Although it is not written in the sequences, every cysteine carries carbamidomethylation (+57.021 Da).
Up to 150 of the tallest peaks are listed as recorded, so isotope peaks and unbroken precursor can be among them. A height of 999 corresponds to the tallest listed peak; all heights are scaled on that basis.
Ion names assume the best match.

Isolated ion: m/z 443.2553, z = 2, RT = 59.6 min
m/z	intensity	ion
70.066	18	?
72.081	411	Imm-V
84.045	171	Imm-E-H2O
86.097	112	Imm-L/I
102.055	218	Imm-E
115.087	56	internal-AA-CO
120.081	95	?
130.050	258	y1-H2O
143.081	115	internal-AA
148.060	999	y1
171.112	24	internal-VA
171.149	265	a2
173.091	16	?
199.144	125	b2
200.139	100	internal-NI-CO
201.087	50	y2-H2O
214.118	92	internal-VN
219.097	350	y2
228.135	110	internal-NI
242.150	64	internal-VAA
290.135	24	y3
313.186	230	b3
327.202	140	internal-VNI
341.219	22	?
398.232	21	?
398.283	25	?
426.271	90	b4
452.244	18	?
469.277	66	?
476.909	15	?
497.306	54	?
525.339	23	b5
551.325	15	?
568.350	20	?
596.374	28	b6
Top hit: VVNIVAAAE, high, 99%
PTMs: none | Chemical formula: C39H68N10O13 | Calculated mass: 884.4967 Da | Precursor mass error: -0.8 ppm | Intensity explained: 91% | Backbone bonds with an ion: 7 of 8

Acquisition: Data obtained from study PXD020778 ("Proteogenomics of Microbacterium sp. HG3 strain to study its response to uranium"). organism=Microbacterium sp. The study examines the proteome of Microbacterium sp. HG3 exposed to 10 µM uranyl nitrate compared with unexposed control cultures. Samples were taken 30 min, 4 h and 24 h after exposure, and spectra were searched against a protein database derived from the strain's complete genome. Experimental condition: strain: HG3. The protease here was trypsin. Spectrometer: Q Exactive HF.